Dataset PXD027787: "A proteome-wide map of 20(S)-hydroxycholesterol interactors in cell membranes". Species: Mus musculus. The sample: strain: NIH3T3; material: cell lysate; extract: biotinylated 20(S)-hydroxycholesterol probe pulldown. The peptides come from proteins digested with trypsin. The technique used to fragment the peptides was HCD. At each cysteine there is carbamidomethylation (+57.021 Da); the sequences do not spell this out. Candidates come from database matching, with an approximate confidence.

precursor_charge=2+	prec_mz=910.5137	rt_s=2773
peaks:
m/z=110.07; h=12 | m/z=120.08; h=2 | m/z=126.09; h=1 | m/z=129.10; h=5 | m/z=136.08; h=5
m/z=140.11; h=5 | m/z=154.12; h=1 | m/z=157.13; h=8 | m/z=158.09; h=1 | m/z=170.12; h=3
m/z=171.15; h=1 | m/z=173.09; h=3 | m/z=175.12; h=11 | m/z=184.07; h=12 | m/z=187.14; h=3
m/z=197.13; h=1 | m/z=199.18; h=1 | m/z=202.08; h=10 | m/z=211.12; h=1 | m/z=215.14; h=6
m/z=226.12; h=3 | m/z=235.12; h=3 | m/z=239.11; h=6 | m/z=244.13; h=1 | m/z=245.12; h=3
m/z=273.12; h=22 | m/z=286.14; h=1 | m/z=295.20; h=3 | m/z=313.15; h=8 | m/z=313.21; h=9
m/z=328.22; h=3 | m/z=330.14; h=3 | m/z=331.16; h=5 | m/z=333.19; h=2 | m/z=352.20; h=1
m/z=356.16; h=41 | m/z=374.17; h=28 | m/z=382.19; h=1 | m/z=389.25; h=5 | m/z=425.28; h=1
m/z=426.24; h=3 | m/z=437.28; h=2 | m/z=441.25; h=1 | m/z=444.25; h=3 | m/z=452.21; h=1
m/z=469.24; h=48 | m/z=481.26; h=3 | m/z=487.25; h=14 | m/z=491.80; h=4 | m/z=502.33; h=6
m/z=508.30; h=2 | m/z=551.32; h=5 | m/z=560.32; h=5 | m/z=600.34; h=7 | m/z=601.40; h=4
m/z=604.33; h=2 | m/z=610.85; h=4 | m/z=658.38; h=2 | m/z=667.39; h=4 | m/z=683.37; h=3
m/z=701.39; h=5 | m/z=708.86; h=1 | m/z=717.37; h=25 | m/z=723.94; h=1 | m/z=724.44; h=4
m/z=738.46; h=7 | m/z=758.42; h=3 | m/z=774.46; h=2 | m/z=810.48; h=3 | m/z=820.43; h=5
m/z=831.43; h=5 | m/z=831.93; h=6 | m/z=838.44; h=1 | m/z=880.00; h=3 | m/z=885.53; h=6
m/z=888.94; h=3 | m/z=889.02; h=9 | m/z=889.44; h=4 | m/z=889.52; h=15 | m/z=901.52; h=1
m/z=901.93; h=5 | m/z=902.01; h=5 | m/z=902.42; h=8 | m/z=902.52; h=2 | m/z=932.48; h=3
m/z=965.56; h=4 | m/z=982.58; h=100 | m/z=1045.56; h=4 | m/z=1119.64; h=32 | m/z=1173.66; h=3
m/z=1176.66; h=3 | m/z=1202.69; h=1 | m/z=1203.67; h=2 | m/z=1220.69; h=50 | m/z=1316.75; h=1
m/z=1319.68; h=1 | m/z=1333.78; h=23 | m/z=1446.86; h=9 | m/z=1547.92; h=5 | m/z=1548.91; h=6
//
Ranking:
* [Carbamyl]-SAATLITHPFHVITLR, probability 90%
Mods: carbamylation on the N-terminus; Calculated monoisotopic mass: 1819.0105 Da; Matched intensity: 74%; Order taken from the database: S1-A2, T14-L15
Fragment matches:
110.07 imm(H)
120.08 imm(F)
158.09 y(1)-NH3
173.09 internal AT
175.12 y(1)
184.07 b(2)-H2O
187.14 internal TL-CO
197.13 internal TL-H2O
202.08 b(2)
211.12 internal TH-CO
215.14 internal TL
226.12 internal AAT-H2O
235.12 internal HP
239.11 internal TH
244.13 internal AAT
245.12 a(3)
273.12 b(3)
328.22 internal TLI
352.20 internal ITH
356.16 b(4)-H2O
374.17 b(4)
382.19 internal HPF
389.25 y(3)
469.24 b(5)-H2O
481.26 internal PFHV
487.25 b(5)
491.80 y(8) 2+
502.33 y(4)
551.32 y(9)-H2O 2+
560.32 y(9) 2+
600.34 b(6)
601.40 y(5)
610.85 y(10) 2+
658.38 y(11)-H2O 2+
667.39 y(11) 2+
683.37 b(7)-H2O
701.39 b(7)
723.94 y(12) 2+
738.46 y(6)
774.46 y(13) 2+
820.43 b(8)-H2O
838.44 b(8)
885.53 y(7)
901.52 precursor-H2O 2+
902.01 precursor-NH3 2+
965.56 y(8)-NH3
982.58 y(8)
1119.64 y(9)
1202.69 y(10)-H2O
1203.67 y(10)-NH3
1220.69 y(10)
1316.75 y(11)-NH3
1333.78 y(11)
1446.86 y(12)